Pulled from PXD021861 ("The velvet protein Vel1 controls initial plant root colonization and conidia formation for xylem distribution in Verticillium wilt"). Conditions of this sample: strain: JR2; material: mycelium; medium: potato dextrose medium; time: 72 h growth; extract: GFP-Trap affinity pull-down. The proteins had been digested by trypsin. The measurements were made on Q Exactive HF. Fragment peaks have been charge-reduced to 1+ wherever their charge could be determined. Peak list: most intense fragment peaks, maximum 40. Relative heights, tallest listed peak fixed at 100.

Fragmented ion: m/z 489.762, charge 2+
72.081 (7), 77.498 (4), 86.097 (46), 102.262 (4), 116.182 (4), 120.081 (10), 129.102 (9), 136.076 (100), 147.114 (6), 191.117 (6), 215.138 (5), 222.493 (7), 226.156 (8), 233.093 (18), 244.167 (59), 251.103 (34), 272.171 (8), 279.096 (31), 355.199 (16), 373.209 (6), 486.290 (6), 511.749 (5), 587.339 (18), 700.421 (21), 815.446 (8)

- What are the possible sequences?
  YDLTIEPK, probability 99%

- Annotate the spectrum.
  86.097 -> immonium L/I, 129.102 -> y1-H2O, 136.076 -> immonium Y, 147.114 -> y1, 215.138 -> internal LT, 226.156 -> y2-H2O, 244.167 -> y2, 251.103 -> a2, 279.096 -> b2, 355.199 -> y3-H2O, 373.209 -> y3, 486.290 -> y4, 587.339 -> y5, 700.421 -> y6, 815.446 -> y7

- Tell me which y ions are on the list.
  y1, y2, y3, y4, y5, y6 and y7.

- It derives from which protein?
  Translocon-associated protein subunit alpha (BJF96_g5904, A0AA44WJW8), residues 104 to 111; number of other genes with the same peptide: 1.

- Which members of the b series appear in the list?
  b2.

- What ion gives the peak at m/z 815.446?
  m/z 815.446 represents y7, namely the last 7 residues (DLTIEPK), charge 1+.